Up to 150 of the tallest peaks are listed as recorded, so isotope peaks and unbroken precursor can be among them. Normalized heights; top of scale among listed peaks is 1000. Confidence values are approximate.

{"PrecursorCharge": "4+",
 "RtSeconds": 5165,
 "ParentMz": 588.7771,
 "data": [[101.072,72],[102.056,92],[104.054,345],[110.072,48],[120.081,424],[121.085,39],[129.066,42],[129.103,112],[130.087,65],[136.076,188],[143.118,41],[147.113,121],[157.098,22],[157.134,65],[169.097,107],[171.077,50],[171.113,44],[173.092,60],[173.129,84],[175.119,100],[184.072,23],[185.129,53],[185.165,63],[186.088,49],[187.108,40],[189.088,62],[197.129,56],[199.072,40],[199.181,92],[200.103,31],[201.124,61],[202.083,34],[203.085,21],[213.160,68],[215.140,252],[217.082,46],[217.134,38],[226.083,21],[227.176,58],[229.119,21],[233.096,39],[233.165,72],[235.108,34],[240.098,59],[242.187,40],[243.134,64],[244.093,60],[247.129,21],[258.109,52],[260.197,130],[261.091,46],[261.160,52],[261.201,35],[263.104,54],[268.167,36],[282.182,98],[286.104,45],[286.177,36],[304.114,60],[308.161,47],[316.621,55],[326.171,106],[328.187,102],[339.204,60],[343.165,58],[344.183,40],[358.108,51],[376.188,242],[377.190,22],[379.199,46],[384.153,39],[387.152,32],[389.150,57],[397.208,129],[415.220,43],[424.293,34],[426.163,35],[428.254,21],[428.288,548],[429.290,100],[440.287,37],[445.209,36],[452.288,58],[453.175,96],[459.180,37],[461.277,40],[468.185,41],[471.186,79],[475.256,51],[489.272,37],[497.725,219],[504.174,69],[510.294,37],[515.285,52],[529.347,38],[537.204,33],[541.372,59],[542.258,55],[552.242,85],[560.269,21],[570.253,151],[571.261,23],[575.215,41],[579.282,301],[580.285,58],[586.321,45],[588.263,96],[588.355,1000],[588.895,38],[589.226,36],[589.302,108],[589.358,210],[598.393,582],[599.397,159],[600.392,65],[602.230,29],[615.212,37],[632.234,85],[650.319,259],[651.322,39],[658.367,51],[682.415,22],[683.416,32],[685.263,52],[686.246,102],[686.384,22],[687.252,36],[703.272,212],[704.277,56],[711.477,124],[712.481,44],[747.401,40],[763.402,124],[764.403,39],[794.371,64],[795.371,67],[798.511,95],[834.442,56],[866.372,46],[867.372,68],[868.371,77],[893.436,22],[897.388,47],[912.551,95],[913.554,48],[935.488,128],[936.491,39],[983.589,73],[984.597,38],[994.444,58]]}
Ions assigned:
mz,ion
147.113,y1 +K
260.197,y2 +L
428.288,y4 +PA
541.372,y5 +L
598.393,y6 +G
711.477,y7 +L
798.511,y8 +S
912.551,y9 +N
983.589,y10 +A
244.093,b2 +QD
504.174,b4 +ME
632.234,b5 +Q
703.272,b6 +A
129.103,y1-H2O
130.087,y1-NH3
242.187,y2-H2O
226.083,b2-H2O
358.108,b3-NH3
615.212,b5-NH3
685.263,b6-H2O
686.246,b6-NH3
101.072,a1
268.167,internal GLP
282.182,internal LPA
286.104,internal SSE-H2O
304.114,internal SSE
339.204,internal GLPA
389.150,internal MEQ
102.056,imm(E)
104.054,imm(M)
261.201,y2 13C
429.290,y4 13C
599.397,y6 13C
687.252,b6-NH3 13C
704.277,b6 13C
712.481,y7 13C
913.554,y9 13C
984.597,y10 13C
Candidate: QDMEQAMTSSEMANSLGLPALK
Estimated confidence: high
Alternative assignments: none in contention
Modifications: none; Elemental formula: C96H162N26O36S3; Share of listed intensity explained: 32%; Source protein: ADP-ribosylation factor-like protein 1 (ARL1, P40616); Protein positions: 128-149; Precursor neutral mass: 2351.079 Da

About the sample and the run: The sample was taken from Homo sapiens. Experimental condition: material: kidney tissue; method: LC-MS/MS, Q Exactive HF. Protease: trypsin. Fragment ions were generated by HCD.